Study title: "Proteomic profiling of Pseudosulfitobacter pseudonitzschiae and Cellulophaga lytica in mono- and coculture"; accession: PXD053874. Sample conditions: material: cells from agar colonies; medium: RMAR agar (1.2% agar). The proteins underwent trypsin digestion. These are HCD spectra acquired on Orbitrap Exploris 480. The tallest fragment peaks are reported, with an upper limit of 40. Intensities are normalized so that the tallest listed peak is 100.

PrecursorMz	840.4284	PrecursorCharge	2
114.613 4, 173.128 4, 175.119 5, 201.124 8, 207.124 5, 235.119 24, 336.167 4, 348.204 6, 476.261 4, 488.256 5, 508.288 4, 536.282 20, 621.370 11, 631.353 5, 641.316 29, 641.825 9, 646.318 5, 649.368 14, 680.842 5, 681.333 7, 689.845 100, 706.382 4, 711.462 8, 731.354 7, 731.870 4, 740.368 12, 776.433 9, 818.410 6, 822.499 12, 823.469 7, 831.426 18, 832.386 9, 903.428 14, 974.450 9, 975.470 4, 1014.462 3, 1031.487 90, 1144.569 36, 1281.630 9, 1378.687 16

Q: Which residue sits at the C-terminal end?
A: Arginine, i.e. R.

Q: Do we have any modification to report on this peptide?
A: No modification to report.

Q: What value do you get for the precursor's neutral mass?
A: By the relation M = (m/z − 1.00728) × 2, M is 1678.842 Da.

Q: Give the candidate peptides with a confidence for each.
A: SLTPHIGAATNEAQNR (0.99)

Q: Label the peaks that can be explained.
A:
- a2+, 173.128
- y1+, 175.119
- b2+, 201.124
- internal PH-CO, 207.124
- internal PH, 235.119
- internal TPH, 336.167
- internal PHI, 348.204
- internal PHIGA, 476.261
- y4+, 488.256
- a5+, 508.288
- b5+, 536.282
- a6+, 621.370
- b6-H2O+, 631.353
- y12++, 641.316
- b6+, 649.368
- y13-H2O++, 680.842
- y13-NH3++, 681.333
- y13++, 689.845
- b7+, 706.382
- y6+, 731.354
- y14++, 740.368
- prec-H2O++, 831.426
- y7+, 832.386
- y8+, 903.428
- y9+, 974.450
- y10-NH3+, 1014.462
- y10+, 1031.487
- y11+, 1144.569
- y12+, 1281.630
- y13+, 1378.687

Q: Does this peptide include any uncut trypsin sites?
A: Count: 0.

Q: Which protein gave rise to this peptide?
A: Phosphoglycerate dehydrogenase (Celly_2991, F0RCS6, Cellulophaga lytica), residues 288 to 303.

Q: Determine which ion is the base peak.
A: The signal at m/z 689.845 corresponds to y13++, namely the last 13 residues (PHIGAATNEAQNR), charge 2+.

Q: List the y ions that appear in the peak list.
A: y1, y4, y6, y7, y8, y9, y10, y11, y12, y13 and y14.